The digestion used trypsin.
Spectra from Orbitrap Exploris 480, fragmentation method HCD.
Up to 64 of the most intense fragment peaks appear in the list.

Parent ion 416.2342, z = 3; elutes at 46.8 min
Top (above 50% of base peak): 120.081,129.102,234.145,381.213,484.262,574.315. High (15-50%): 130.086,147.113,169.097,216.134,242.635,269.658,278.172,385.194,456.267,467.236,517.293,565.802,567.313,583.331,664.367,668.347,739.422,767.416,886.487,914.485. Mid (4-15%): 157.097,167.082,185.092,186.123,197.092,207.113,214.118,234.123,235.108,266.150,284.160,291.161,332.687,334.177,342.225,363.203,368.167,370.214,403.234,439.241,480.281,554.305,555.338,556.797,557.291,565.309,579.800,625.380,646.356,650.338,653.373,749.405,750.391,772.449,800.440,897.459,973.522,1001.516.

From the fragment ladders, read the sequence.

The precursor ion at m/z 416.2342 carries charge 3+, so its neutral mass is 1245.681 Da.

y series, C-terminal residue first, counted from water plus a proton (19.018):
y1 147.113: +128.095 = K
y2 234.145: +87.032 = S
y3 381.213: +147.068 = F
y4 480.281: +99.068 = V
y5 567.313: +87.032 = S
y6 664.367: +97.054 = P
From the end of the y ladder to the whole peptide (MH+): 582.32 = a gap that this step does not resolve

Take a proton (1.007) as the start and read the b series from the N-terminus:
b2 214.118: +213.111 = a mass that would fit G + R, or N + V
b4 484.262: +270.144 = a mass that would fit N + R
b5 583.331: +99.069 = V
b7 767.416: +184.085 = a mass that would fit P + S

What the steps support is <213.111><270.144>VPSVFSK; they leave the rest open.

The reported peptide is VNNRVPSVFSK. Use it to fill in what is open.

- VN: calculated 213.111, observed 213.111
- NR: calculated 270.144, observed 270.144
Whole peptide: calculated 1245.683 Da, measured 1245.681.

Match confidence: confident
Annotated peaks: 574.315 [y10^2], 234.145 [y2], 120.081 [imm(F)], 484.262 [b4], 381.213 [y3], 129.102 [y1-H2O], 767.416 [b7], 147.113 [y1], 664.367 [y6], 517.293 [y9^2], 242.635 [b4^2], 130.086 [y1-NH3], 385.194 [int. NNR], 567.313 [y5], 739.422 [a7], 565.802 [y10-NH3^2], 456.267 [a4], 216.134 [y2-H2O], 467.236 [b4-NH3], 583.331 [b5], 284.160 [y5^2], 480.281 [y4], 214.118 [b2], 750.391 [b7-NH3], 332.687 [y6^2], 565.309 [y10-H2O^2], 197.092 [b2-NH3], 185.092 [int. PS], 234.123 [b4-NH3^2], 555.338 [a5], 749.405 [b7-H2O], 363.203 [y3-H2O], 646.356 [y6-H2O], 167.082 [int. PS-H2O], 186.123 [a2], 235.108 [int. FS], 207.113 [int. FS-CO], 157.097 [int. PS-CO], 334.177 [int. SVF]